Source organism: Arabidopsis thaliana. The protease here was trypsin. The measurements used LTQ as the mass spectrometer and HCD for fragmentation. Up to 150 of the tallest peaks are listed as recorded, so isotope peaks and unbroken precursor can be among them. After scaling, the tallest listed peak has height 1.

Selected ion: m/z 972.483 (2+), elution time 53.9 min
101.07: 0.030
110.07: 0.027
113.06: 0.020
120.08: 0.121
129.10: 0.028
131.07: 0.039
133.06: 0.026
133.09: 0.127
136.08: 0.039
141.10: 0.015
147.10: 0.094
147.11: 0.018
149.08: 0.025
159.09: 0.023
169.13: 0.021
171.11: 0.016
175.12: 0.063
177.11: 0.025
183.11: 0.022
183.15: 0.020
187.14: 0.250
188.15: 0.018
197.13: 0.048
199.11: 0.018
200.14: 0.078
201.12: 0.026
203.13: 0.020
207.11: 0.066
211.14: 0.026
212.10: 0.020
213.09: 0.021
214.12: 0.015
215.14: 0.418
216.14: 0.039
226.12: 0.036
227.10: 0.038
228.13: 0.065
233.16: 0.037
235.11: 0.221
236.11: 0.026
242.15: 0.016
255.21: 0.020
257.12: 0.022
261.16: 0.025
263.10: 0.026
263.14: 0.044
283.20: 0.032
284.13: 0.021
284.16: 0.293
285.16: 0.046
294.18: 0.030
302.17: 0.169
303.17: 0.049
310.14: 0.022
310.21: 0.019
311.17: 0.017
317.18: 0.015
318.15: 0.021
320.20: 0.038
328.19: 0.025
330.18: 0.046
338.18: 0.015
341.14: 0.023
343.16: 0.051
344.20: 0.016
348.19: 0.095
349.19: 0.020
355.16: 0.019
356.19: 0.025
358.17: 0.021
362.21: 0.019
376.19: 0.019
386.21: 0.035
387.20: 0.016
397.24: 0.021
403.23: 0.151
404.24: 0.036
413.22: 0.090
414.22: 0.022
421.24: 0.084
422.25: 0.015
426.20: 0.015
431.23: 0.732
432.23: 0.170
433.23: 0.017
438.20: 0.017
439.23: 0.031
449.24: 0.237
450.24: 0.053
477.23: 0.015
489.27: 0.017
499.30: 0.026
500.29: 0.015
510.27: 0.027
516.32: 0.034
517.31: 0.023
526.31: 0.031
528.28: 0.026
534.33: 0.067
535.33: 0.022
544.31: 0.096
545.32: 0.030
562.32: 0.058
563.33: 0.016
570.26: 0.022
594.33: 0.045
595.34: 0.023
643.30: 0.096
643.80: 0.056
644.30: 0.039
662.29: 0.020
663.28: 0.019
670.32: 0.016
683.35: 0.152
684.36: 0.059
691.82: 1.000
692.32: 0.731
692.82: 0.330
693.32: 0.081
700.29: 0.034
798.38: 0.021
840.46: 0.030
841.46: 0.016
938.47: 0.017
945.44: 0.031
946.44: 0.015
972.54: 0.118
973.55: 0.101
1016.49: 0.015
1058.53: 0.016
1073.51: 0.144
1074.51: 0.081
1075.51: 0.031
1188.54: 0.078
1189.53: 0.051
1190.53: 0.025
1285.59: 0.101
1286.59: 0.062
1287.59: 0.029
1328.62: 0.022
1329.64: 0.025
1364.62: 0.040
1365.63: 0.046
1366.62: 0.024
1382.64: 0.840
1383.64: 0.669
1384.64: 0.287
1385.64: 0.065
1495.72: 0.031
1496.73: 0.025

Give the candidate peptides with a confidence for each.
TISFIPPDGAFDLMTYR, 99%

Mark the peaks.
imm(F) = 120.08, imm(Y) = 136.08, y1 = 175.12, internal IS-H2O = 183.11, internal IP-CO = 183.15, a2 = 187.14, a2 M+1 = 188.15, b2-H2O = 197.13, internal IS = 201.12, internal SF-CO = 207.11, internal IP = 211.14, internal PD = 213.09, b2 = 215.14, b2 M+1 = 216.14, internal FI-CO = 233.16, internal SF = 235.11, internal SF M+1 = 236.11, internal FI = 261.16, internal FD = 263.10, b3-H2O = 284.16, b3-H2O M+1 = 285.16, b3 = 302.17, b3 M+1 = 303.17, internal PPD = 310.14, internal ISF-H2O = 330.18, y2 = 338.18, internal PDGA = 341.14, internal ISF = 348.19, internal ISF M+1 = 349.19, a4 = 421.24, a4 M+1 = 422.25, b4-H2O = 431.23, b4-H2O M+1 = 432.23, b4-H2O M+2 = 433.23, internal PPDGA = 438.20, y3 = 439.23, b4 = 449.24, b4 M+1 = 450.24, a5 = 534.33, a5 M+1 = 535.33, b5-H2O = 544.31, b5-H2O M+1 = 545.32, b5 = 562.32, b5 M+1 = 563.33, y4 = 570.26, y11++ = 643.30, y11++ M+1 = 643.80, y11++ M+2 = 644.30, y5 = 683.35, y5 M+1 = 684.36, y12++ = 691.82, y12++ M+1 = 692.32, y12++ M+2 = 692.82, y12++ M+3 = 693.32, y6 = 798.38, y8 = 1016.49, y9 = 1073.51, y9 M+1 = 1074.51, y9 M+2 = 1075.51, y10 = 1188.54, y10 M+1 = 1189.53, y10 M+2 = 1190.53, y11 = 1285.59, y11 M+1 = 1286.59, y11 M+2 = 1287.59, y12-H2O = 1364.62, y12-H2O M+1 = 1365.63, y12-H2O M+2 = 1366.62, y12 = 1382.64, y12 M+1 = 1383.64, y12 M+2 = 1384.64, y12 M+3 = 1385.64, y13 = 1495.72, y13 M+1 = 1496.73

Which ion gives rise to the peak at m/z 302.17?
Peak at m/z 302.17, assigned b3: the first 3 residues (TIS), charge 1+.

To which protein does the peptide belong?
AP-1 complex subunit mu-2 (AP1M2, O22715), residues 255 to 271; number of other genes with the same peptide: 2.

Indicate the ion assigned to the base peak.
m/z 691.82, ion y12++, the last 12 residues (PPDGAFDLMTYR), charge 2+.

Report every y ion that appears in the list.
y1, y2, y3, y4, y5, y6, y8, y9, y10, y11, y12 and y13.